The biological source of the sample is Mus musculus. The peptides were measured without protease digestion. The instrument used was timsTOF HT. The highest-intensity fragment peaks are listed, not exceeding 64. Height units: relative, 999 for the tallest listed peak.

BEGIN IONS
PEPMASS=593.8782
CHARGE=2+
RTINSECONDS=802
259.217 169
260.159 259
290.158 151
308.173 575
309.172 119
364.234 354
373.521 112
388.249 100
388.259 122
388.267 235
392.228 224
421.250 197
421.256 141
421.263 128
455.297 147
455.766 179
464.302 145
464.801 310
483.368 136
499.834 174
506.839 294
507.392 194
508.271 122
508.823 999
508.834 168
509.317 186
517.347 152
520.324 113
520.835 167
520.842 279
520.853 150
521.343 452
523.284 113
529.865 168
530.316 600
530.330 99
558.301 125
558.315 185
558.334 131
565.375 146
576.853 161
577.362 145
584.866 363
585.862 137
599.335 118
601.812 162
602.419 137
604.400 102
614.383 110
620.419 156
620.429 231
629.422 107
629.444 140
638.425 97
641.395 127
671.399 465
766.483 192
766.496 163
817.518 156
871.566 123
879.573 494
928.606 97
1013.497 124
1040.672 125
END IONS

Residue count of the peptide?
The peptide is 10 residues long.

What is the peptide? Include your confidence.
GIHLHLKKLQ
Conf.: almost certain

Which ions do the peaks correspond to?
[(260.16, "y2+"), (290.16, "b3-H2O+"), (308.17, "b3+"), (364.23, "int(IHL)"), (388.26, "y3+"), (421.26, "b4+"), (455.30, "b8-H2O++"), (464.30, "b8++"), (483.37, "int(LKKL)"), (508.82, "y8++"), (520.84, "b9++"), (558.32, "b5+"), (565.38, "y9++"), (584.87, "precursor-H2O++"), (629.44, "y5+"), (671.40, "b6+"), (766.50, "y6+"), (879.57, "y7+"), (1040.67, "b9+")]

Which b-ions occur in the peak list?
b3, b4, b5, b6, b8 and b9.

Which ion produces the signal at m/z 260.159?
The ion at m/z 260.159 is y2+, corresponding to the last 2 residues (LQ), charge 1+.

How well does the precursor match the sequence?
Error in ppm: +6.1 (calculated m/z 593.8746).

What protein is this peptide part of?
Cytochrome P450 4A12A (Cyp4a12a, Q91WL5), residues 499 to 508 (shared; other genes: 2).